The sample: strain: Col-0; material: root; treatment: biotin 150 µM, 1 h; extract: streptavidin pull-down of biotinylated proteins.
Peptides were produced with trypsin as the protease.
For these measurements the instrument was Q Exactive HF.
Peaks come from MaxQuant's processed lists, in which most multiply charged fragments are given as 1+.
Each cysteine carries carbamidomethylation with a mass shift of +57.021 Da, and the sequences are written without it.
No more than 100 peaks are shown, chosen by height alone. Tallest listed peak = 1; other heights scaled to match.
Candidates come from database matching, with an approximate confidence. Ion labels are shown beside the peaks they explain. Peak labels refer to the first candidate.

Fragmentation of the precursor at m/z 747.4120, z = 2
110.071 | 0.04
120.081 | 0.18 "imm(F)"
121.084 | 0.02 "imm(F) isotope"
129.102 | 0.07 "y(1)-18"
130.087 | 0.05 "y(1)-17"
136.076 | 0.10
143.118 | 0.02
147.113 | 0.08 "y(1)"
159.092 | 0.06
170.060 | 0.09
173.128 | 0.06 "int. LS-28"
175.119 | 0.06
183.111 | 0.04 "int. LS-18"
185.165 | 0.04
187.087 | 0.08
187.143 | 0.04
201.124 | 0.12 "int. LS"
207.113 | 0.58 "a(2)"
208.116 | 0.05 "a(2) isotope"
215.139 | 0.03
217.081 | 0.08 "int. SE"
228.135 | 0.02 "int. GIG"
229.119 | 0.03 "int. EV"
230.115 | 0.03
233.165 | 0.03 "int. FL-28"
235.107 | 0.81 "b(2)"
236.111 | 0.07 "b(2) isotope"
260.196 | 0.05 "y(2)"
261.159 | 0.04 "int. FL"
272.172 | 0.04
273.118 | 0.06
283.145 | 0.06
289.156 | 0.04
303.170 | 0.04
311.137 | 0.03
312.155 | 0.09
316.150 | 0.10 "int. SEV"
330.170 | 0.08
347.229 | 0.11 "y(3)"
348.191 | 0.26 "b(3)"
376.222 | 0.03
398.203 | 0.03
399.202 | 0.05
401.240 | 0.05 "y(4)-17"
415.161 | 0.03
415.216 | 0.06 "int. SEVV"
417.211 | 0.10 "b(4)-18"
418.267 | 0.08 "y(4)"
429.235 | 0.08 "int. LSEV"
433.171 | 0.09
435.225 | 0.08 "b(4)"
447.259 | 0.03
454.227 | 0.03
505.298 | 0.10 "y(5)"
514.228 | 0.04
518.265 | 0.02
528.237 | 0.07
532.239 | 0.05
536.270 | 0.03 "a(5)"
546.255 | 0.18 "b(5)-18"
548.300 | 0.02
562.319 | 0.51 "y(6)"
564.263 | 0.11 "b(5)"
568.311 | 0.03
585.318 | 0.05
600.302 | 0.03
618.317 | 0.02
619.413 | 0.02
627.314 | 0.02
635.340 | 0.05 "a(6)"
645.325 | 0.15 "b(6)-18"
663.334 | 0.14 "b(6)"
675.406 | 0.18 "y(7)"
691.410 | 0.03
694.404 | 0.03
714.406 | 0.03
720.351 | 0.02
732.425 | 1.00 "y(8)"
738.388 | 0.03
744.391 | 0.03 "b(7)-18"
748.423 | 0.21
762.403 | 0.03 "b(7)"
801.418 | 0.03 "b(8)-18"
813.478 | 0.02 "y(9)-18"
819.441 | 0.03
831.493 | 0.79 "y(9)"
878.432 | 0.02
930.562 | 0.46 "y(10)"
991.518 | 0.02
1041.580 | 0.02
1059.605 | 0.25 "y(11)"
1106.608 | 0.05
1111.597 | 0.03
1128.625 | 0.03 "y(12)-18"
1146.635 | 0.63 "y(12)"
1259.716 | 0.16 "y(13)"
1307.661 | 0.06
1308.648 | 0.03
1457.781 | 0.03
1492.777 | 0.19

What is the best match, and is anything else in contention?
{"SFLSEVVGIGSASIK": 0.99}

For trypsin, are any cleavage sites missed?
Count: 0.